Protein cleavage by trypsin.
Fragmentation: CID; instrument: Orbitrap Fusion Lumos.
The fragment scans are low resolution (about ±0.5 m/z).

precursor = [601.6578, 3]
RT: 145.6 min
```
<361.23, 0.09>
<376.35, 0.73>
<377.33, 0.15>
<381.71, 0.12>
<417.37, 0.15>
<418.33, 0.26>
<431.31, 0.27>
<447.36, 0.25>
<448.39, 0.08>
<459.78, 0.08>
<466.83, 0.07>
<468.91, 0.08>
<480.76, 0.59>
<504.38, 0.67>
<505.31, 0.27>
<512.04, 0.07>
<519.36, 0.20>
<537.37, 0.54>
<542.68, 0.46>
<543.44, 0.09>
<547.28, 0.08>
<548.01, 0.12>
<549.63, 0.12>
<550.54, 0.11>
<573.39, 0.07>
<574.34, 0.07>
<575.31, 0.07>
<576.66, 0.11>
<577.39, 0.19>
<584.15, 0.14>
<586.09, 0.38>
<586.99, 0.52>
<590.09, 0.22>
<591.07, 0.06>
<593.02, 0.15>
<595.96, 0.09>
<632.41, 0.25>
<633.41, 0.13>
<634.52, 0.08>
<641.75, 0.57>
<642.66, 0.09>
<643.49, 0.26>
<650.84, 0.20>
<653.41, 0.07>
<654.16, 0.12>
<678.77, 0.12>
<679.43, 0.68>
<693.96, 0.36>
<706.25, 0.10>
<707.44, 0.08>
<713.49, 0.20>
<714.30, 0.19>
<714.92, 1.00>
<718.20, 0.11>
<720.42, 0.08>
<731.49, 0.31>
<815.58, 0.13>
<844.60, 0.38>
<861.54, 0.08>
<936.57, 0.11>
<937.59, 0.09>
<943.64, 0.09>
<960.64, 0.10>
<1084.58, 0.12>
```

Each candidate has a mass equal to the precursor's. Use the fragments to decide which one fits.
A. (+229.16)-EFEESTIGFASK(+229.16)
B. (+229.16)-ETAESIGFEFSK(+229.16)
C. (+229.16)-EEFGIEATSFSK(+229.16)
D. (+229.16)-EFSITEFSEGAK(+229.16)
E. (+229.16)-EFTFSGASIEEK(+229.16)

Answer: D

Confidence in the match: 99%
Fragment annotation: y_1 (376.35), y_1 iso1 (377.33), y_2 (447.36), y_2 iso1 (448.39), b_6-H2O^2+ (459.78), b_6^2+ (468.91), y_3 (504.38), y_3 iso1 (505.31), b_7^2+ (542.68), y_8^2+ (549.63), b_3-H2O (575.31), b_8^2+ (586.09), parent-H2O^3+ (595.96), b_10^2+ (678.77), y_5 (720.42), b_6 (936.57), b_6 iso1 (937.59)